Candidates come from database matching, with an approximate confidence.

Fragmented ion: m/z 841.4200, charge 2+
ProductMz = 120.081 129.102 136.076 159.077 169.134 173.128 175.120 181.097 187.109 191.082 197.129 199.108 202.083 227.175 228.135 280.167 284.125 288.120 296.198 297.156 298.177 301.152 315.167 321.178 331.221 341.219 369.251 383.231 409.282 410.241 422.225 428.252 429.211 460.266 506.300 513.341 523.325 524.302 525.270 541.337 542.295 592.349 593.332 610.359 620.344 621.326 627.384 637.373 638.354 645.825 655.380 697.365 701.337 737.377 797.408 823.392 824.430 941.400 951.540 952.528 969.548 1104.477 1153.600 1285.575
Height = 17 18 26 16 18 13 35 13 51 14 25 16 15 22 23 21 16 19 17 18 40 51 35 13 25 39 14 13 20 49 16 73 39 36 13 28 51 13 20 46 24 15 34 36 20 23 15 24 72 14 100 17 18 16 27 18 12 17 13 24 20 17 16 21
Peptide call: VPTVSIDKTDGC(+57.02)QVY
Reliability: possible
Other possibilities: none
Assignments: 1285.575 [y11], 197.129 [b2], 298.177 [b3], 701.337 [b13(2+)], 280.167 [b3-18], 169.134 [a2], 136.076 [immonium Y]

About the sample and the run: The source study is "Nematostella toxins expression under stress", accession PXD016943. The sample under study is from Nematostella vectensis. Recorded for this sample: material: whole polyps (3 females pooled); strain: North Carolina population; treatment: control (20 °C, normal conditions). The protein sample was treated with trypsin for digestion. Spectra were acquired by HCD fragmentation; the instrument was Q Exactive.